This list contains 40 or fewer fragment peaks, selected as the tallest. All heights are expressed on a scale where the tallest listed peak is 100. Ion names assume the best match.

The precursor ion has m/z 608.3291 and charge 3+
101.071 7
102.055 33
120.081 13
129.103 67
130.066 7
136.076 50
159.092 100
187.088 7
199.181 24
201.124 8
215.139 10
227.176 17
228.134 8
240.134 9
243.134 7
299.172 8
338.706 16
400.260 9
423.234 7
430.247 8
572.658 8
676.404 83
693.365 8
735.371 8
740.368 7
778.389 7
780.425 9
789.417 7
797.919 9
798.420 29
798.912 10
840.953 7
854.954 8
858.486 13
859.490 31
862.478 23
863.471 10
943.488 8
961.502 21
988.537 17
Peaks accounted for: y_6 (676.40); y_6^2 (338.71); y_7 +W (862.48); b_4 (400.26); b_8 (798.42); b_9 +Y (961.50); y_1-H2O (129.10); y_2-NH3 (201.12); y_7-NH3^2 (423.23); b_8-H2O (780.43); b_9-H2O (943.49); int(TL) (215.14); Imm-F (120.08); Imm-Y (136.08); Imm-W (159.09)
Candidate sequences:
1. TAKVPVDSYWPTLFAK (probable)
Chemical formula: C88H131N19O23
Theoretical neutral mass: 1821.9665 Da
Explained intensity: 61%
Cleavages seen: 4 of 15
Observed mass: 1821.965 Da

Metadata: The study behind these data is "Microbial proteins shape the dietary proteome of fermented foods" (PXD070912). Metaproteomic survey of 17 fermented foods, each analysed in triplicate, to measure how much microbial protein contributes to the food proteome. This subset holds three tempeh runs. Sample details: material: tempeh; extract: SDS lysate, S-Trap tryptic peptides. The digest was prepared with trypsin. MS/MS on Orbitrap Exploris 480, fragmentation by HCD.